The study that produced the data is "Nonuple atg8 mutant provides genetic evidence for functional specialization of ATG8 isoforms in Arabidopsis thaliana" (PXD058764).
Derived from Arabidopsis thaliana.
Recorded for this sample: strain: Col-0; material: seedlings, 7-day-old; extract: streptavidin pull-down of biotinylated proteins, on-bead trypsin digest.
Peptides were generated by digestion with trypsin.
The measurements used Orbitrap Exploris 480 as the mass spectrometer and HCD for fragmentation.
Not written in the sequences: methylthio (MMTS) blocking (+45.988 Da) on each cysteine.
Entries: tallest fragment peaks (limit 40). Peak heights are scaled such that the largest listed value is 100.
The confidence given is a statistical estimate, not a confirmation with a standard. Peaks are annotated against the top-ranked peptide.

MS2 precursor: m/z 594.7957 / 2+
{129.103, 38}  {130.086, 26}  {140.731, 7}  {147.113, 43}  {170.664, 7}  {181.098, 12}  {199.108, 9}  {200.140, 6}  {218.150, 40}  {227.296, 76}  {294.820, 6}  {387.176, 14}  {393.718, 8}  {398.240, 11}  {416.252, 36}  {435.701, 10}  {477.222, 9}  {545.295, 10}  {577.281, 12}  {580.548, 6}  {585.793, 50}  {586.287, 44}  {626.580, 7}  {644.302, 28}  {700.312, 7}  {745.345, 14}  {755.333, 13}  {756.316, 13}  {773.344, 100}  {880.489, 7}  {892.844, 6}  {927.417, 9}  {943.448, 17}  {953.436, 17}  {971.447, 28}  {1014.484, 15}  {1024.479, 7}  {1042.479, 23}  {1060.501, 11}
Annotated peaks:
- y1-H2O, 129.10
- y1-NH3, 130.09
- y1, 147.11
- int PT-H2O, 181.10
- int PT, 199.11
- y2-H2O, 200.14
- y2, 218.15
- b6^2+, 387.18
- y4-H2O, 398.24
- y4, 416.25
- b7^2+, 435.70
- b8-H2O^2+, 477.22
- y5, 545.30
- p-H2O^2+, 585.79
- p-NH3^2+, 586.29
- b5, 644.30
- a6, 745.35
- b6-H2O, 755.33
- b6-NH3, 756.32
- b6, 773.34
- a8, 943.45
- b8-H2O, 953.44
- b8, 971.45
- a9, 1014.48
- b9-H2O, 1024.48
- b9, 1042.48
Assignment: QRETEEPTAK [99%]
Modified residues: none
Error: -1.2 ppm
Bonds covered: 5 of 9